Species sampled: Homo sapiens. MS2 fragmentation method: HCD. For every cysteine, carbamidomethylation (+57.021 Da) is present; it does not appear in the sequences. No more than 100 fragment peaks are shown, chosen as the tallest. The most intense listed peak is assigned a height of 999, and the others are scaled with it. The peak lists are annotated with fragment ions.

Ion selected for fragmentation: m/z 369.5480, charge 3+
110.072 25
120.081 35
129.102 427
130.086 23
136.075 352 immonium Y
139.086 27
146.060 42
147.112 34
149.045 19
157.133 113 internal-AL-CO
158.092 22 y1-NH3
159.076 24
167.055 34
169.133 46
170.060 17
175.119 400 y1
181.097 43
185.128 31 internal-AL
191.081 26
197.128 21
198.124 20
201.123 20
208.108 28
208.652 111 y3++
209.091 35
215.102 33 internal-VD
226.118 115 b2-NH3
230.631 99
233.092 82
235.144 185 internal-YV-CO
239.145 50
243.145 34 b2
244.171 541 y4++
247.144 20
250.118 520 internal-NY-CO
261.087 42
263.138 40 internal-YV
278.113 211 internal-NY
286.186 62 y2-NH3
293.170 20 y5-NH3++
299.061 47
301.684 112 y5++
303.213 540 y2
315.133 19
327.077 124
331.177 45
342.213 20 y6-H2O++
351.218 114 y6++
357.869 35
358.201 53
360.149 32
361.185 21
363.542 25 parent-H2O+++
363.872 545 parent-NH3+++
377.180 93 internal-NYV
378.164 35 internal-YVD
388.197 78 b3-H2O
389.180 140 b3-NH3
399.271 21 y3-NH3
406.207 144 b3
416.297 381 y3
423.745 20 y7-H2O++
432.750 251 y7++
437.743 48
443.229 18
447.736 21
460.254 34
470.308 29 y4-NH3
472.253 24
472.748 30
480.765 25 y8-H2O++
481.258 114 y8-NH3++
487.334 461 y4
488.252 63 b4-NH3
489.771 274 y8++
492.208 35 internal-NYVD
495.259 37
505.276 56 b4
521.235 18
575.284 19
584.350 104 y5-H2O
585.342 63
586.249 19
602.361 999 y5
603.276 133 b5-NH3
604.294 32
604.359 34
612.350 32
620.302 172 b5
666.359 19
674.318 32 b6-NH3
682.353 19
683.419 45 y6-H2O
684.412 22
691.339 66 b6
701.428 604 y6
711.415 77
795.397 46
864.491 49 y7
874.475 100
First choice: KNYVDALKR (99%)
PTMs: none; Chemical formula: C49H83N15O14; Monoisotopic mass: 1105.6244 Da; Explained intensity: 79%; Protein match: Rho guanine nucleotide exchange factor 10 (ARHGEF10, O15013); Protein positions: 434-442; Species: Homo sapiens; Order not fixed by the main ion series: none